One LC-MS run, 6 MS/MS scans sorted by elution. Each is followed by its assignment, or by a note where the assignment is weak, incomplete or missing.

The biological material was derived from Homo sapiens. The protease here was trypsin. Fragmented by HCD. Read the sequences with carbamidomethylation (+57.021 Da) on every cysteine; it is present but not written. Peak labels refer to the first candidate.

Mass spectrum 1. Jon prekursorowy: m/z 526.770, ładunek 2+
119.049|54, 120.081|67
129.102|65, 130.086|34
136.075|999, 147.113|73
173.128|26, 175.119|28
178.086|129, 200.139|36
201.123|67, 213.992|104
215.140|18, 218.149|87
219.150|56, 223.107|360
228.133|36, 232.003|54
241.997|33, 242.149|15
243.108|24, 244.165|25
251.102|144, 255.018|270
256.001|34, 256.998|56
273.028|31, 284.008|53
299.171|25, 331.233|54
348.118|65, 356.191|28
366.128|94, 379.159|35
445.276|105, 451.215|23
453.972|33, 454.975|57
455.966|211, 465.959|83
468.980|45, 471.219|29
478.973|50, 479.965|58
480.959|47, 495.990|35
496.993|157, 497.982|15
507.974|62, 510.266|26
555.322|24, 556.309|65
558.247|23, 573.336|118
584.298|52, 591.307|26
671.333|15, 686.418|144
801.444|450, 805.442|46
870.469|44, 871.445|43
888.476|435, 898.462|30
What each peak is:
147.11 y_1
218.15 y_2
331.23 y_3
445.28 y_4
573.34 y_5
686.42 y_6
801.44 y_7
888.48 y_8
251.10 b_2
366.13 b_3
129.10 y_1-H2O
130.09 y_1-NH3
200.14 y_2-H2O
201.12 y_2-NH3
556.31 y_5-NH3
870.47 y_8-H2O
871.45 y_8-NH3
348.12 b_3-H2O
223.11 a_2
228.13 int NL
242.15 int LQ
243.11 int QN
299.17 int NLA
356.19 int LQN
471.22 int DLQN
136.08 immonium Y
Possible sequences: {"YSDLQNLAK as its M+1 isotope": "90%"}
Elemental formula: C46H74N12O16
Monoisotopic mass: 1050.5346 Da
Intensity explained: 62%
Cleavages seen: 8 of 8
Species: Homo sapiens
Neutral mass: 1051.525 Da (M+1 peak)

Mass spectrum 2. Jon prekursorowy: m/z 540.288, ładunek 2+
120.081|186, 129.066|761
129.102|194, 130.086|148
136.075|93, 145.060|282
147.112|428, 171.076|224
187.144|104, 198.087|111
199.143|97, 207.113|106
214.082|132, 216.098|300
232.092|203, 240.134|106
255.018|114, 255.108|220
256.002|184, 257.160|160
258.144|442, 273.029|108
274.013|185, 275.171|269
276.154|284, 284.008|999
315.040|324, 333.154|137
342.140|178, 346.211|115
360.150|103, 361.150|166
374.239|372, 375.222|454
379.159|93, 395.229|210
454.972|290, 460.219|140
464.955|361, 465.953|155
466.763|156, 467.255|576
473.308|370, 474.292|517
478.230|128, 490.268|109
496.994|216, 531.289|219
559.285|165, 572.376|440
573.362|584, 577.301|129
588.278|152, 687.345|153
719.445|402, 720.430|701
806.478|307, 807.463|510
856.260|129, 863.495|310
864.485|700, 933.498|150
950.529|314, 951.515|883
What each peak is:
147.11 y_1
276.15 y_2
375.22 y_3
474.29 y_4
573.36 y_5
720.43 y_6
807.46 y_7
864.49 y_8
951.52 y_9
129.07 b_2
216.10 b_3
360.15 b_5
129.10 y_1-H2O
130.09 y_1-NH3
258.14 y_2-H2O
395.23 y_7-H2O++
933.50 y_9-H2O
467.26 y_9-H2O++
198.09 b_3-H2O
255.11 b_4-H2O
342.14 b_5-H2O
588.28 b_7-H2O
687.35 b_8-H2O
531.29 parent-H2O++
145.06 int SG
199.14 int VV
214.08 int SGS-H2O
232.09 int SGS
346.21 int FVV
379.16 int SGSF
120.08 immonium F
Possible sequences: {"GASGSFVVVQ[+0.9840]K": "80%", "GASGSFVVVQK as its M+1 isotope": "20%"}
Species: Homo sapiens
Neutral mass: 1078.561 Da

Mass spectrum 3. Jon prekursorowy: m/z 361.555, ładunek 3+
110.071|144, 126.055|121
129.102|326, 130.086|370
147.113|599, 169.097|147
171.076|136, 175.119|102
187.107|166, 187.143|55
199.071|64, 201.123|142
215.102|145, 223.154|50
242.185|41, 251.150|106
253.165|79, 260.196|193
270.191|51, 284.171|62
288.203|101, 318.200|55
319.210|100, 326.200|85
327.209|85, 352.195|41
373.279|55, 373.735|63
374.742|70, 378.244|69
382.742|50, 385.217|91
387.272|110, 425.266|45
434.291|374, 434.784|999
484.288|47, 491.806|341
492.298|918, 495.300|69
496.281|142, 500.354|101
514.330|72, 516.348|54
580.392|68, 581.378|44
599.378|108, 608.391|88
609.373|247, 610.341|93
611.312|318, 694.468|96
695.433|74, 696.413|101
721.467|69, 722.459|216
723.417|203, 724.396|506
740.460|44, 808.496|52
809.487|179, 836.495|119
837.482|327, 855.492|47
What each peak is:
147.11 y_1
260.20 y_2
373.28 y_3
187.14 y_3++
599.38 y_5
378.24 y_6++
434.78 y_7++
492.30 y_8++
215.10 b_2
484.29 b_4
129.10 y_1-H2O
130.09 y_1-NH3
242.19 y_2-H2O
187.11 a_2
385.22 int DIR
Possible sequences: {"VDIRPQ[+0.9840]LLK": "99%"}
Elemental formula: C49H87N13O14
Monoisotopic mass: 1081.6495 Da
Intensity explained: 41%
Cleavages seen: 7 of 8
Species: Homo sapiens
Neutral mass: 1081.643 Da

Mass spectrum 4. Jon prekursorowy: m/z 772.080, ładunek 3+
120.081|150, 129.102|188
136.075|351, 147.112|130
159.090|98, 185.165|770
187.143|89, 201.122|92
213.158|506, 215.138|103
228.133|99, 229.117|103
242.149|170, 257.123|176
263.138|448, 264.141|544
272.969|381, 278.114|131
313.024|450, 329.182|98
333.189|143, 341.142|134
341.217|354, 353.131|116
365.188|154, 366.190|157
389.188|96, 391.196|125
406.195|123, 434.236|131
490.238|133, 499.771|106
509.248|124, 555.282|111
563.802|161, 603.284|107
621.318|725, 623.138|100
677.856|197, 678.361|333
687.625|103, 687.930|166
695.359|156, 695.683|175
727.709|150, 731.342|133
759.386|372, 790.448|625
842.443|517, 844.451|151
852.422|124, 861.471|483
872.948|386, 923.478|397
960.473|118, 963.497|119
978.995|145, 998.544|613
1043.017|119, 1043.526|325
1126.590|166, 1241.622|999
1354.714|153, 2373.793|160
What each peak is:
147.11 y_1
333.19 y_2
434.24 y_3
842.44 y_7
998.54 y_9
499.77 y_9++
1126.59 y_10
563.80 y_10++
1241.62 y_11
621.32 y_11++
1354.71 y_12
677.86 y_12++
759.39 y_13++
872.95 y_15++
923.48 y_16++
213.16 b_2
341.22 b_3
129.10 y_1-H2O
555.28 y_10-NH3++
979.00 y_17-NH3++
1043.02 y_18-NH3++
185.17 a_2
187.14 int TL-CO
201.12 int IN[+0.9840]-CO
215.14 int TL
228.13 int LN
229.12 int IN[+0.9840]
242.15 int LQ
257.12 int QQ
278.11 int NY
329.18 int TLN
391.20 int LNY
136.08 immonium Y
159.09 immonium W
Possible sequences: {"VLQQTLNYIN[+0.9840]QGVSHALTWK": "99%"}
Elemental formula: C105H164N28O31
Monoisotopic mass: 2313.2117 Da
Intensity explained: 58%
Cleavages seen: 13 of 19
Species: Homo sapiens
Neutral mass: 2313.218 Da

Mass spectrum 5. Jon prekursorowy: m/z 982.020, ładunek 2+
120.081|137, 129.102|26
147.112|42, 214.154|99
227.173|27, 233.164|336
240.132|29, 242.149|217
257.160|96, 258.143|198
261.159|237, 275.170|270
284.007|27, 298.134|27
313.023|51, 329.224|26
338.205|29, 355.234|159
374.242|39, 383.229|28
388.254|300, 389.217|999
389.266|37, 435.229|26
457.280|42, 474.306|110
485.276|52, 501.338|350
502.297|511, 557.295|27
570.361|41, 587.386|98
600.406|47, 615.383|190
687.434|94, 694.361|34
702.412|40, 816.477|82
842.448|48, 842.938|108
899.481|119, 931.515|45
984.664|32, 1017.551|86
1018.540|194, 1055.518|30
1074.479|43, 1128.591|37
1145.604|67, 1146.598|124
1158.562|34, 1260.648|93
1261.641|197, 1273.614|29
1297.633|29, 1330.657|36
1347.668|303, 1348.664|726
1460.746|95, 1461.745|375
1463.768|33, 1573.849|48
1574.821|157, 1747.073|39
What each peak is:
147.11 y_1
275.17 y_2
388.25 y_3
501.34 y_4
600.41 y_5
687.43 y_6
816.48 y_7
931.52 y_8
1018.54 y_9
1146.60 y_10
1348.66 y_12
1461.75 y_13
1574.82 y_14
261.16 b_2
389.22 b_3
502.30 b_4
615.38 b_5
702.41 b_6
129.10 y_1-H2O
257.16 y_2-H2O
258.14 y_2-NH3
1128.59 y_10-H2O
1330.66 y_12-H2O
842.94 y_15-H2O++
899.48 y_16-H2O++
485.28 b_4-NH3
233.16 a_2
474.31 a_4
587.39 a_5
214.15 int IQ-CO
227.17 int LL
242.15 int IQ
355.23 int IQL
120.08 immonium F
Possible sequences: {"FIQLLSDQSDQ[+0.9840]SVLIQK": "99%"}
Elemental formula: C87H143N21O30
Monoisotopic mass: 1962.0310 Da
Intensity explained: 80%
Cleavages seen: 15 of 16
Species: Homo sapiens
Neutral mass: 1962.025 Da

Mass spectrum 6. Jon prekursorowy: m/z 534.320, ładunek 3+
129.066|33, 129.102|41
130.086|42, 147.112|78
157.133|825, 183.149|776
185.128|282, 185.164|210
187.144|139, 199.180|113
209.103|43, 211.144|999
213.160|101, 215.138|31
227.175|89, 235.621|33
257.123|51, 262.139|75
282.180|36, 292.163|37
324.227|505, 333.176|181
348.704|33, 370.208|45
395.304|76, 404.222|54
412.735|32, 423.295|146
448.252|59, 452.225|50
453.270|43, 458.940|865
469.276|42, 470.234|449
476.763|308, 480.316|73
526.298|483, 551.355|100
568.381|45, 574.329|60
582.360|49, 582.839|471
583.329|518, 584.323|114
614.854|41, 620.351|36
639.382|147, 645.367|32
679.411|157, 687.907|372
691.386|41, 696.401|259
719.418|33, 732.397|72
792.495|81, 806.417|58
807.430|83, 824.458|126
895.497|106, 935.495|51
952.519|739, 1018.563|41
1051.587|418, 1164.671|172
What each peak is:
147.11 y_1
262.14 y_2
333.18 y_3
470.23 y_4
235.62 y_4++
292.16 y_5++
696.40 y_6
348.70 y_6++
824.46 y_7
412.74 y_7++
895.50 y_8
448.25 y_8++
952.52 y_9
476.76 y_9++
1051.59 y_10
526.30 y_10++
1164.67 y_11
582.84 y_11++
639.38 y_12++
687.91 y_13++
458.94 y_13+++
129.10 y_1-H2O
130.09 y_1-NH3
452.23 y_4-H2O
807.43 y_7-NH3
404.22 y_7-NH3++
935.50 y_9-NH3
574.33 y_11-NH3++
129.07 int GA
183.15 int LP-CO
185.16 int IV-CO
199.18 int LI-CO
209.10 int HA
211.14 int LP
213.16 int IV
227.18 int LI
257.12 int GAQ
324.23 int LPL
370.21 int GAQL
423.30 int PLIV
480.32 int PLIVG
551.36 int PLIVGA
Possible sequences: {"[+42.0106]-ALPLIVGAQLIHADK": "99%"}
Elemental formula: C74H125N19O20
Monoisotopic mass: 1599.9348 Da
Intensity explained: 77%
Cleavages seen: 13 of 14
Species: Homo sapiens
Neutral mass: 1599.938 Da